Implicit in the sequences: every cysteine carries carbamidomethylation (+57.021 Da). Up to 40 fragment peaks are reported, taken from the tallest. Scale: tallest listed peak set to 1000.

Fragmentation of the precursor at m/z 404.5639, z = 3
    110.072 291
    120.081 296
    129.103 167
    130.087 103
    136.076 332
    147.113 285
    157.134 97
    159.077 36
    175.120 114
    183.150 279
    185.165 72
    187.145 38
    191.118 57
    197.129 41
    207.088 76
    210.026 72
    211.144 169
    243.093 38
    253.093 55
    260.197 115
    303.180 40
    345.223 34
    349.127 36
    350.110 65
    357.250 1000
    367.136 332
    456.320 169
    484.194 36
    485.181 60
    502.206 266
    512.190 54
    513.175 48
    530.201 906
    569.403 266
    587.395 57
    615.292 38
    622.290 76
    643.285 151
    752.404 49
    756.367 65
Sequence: HN(deam)NYILVPIK 0.95
Modifications: deamidation on N2; Elemental formula: C57H90N14O15; Monoisotopic mass: 1210.6710 Da; Precursor mass error: -0.9 ppm; Backbone bonds with an ion: 8 of 9; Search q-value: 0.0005; Protein: ATP-dependent 6-phosphofructokinase (pfk, O15648); Location: 419-428; Observed mass: 1210.670 Da; Residues the ladder does not order: H1-N2
Peak labels:
    110.072 291 = imm(H)
    120.081 296 = none
    129.103 167 = y(1)-H2O
    130.087 103 = y(1)-NH3
    136.076 332 = imm(Y)
    147.113 285 = y(1)
    157.134 97 = none
    159.077 36 = none
    175.120 114 = none
    183.150 279 = internal PI-CO
    185.165 72 = none
    187.145 38 = none
    191.118 57 = none
    197.129 41 = internal VP
    207.088 76 = none
    210.026 72 = none
    211.144 169 = internal PI
    243.093 38 = none
    253.093 55 = b(2)
    260.197 115 = y(2)
    303.180 40 = none
    345.223 34 = none
    349.127 36 = b(3)-H2O
    350.110 65 = b(3)-NH3
    357.250 1000 = y(3)
    367.136 332 = b(3)
    456.320 169 = y(4)
    484.194 36 = none
    485.181 60 = none
    502.206 266 = a(4)
    512.190 54 = b(4)-H2O
    513.175 48 = b(4)-NH3
    530.201 906 = b(4)
    569.403 266 = y(5)
    587.395 57 = none
    615.292 38 = a(5)
    622.290 76 = none
    643.285 151 = b(5)
    752.404 49 = none
    756.367 65 = b(6)

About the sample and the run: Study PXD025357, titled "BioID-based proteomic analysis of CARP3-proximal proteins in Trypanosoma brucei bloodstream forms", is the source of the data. The sample under study is from Trypanosoma brucei. Sample conditions: material: cells; time: bloodstream form. Digestion of the proteins employed trypsin. Acquisition was done on Q Exactive. Peaks come from MaxQuant's processed lists, in which most multiply charged fragments are given as 1+.